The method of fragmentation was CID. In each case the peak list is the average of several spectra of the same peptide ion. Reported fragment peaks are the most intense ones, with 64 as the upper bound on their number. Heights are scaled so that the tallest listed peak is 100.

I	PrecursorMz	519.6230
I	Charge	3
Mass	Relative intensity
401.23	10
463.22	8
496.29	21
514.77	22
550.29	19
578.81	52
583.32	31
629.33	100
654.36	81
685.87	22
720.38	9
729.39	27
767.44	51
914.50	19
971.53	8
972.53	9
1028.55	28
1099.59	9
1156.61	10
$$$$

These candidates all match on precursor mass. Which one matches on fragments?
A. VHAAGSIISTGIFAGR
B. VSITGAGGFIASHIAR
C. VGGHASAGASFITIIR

The answer is VSITGAGGFIASHIAR, option B. Tally of matched b and y ions: 1 for A, 16 for B and 3 for C.

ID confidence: 99%
Ions assigned: 629.33 -> y13++; 654.36 -> y6; 578.81 -> y12++; 767.44 -> y7; 583.32 -> y5; 1028.55 -> y10; 729.39 -> y15++; 514.77 -> y10++; 685.87 -> y14++; 496.29 -> y4; 550.29 -> y11++; 914.50 -> y8; 401.23 -> b4; 1156.61 -> y12; 720.38 -> y15-H2O++; 972.53 -> y9 iso1; 1099.59 -> y11; 971.53 -> y9